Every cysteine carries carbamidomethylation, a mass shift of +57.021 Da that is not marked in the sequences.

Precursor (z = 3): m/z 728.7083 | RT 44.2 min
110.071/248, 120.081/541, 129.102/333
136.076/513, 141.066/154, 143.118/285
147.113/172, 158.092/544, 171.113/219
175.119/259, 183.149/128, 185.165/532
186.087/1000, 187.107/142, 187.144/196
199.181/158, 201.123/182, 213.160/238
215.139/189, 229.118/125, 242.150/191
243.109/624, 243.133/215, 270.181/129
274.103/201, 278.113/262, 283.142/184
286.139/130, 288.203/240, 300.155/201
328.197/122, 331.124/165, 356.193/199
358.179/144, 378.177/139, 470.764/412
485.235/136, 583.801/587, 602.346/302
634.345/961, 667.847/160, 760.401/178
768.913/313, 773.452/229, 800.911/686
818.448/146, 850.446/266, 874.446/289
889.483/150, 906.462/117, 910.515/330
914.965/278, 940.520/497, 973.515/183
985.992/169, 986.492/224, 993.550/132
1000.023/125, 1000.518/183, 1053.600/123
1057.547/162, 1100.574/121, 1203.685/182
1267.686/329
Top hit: NAGLEVFGEPIM(+15.99)HSEAVVIR
Estimated confidence: almost certain
Molecular formula: C96H154N26O30S; Calculated mass: 2183.1045 Da; Backbone bonds with an ion: 11 of 19; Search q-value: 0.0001; From protein: ATP phosphoribosyltransferase (hisG, A0ABY3GVJ7); Location: 164-183; Precursor neutral mass: 2183.103 Da; Residues whose order the peaks leave open: N1-A2, F7-E9, P10-I11, S14-V18
Peak labels:
110.071  Imm-H
120.081  Imm-F
143.118  int(GL-CO)
158.092  a2
171.113  int(GL)
175.119  y1
185.165  int(VI-CO)
186.087  b2
201.123  int(EV-CO)
213.160  int(VI)
215.139  int(LE-CO)
229.118  int(EV)
242.150  int(AGL)
243.109  b3
243.133  int(LE)
270.181  int(AVV)
288.203  y2
300.155  int(GLE)
328.197  a4
356.193  b4
358.179  int(PIM(+15.99))
485.235  b5
602.346  y11-CH4SO^2
634.345  y11^2
768.913  y14-CH4SO^2
773.452  y7
800.911  y14^2
818.448  y15-CH4SO^2
850.446  y15^2
906.462  y16-NH3^2
910.515  y8
914.965  y16^2
993.550  y9-CH4SO
1000.023  y18^2
1000.518  y18^2 isotope
1057.547  y9
1203.685  y11-CH4SO
1267.686  y11

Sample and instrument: Enzymatic digestion was performed using trypsin. MS instrument: Orbitrap Exploris 480 | fragmentation: HCD.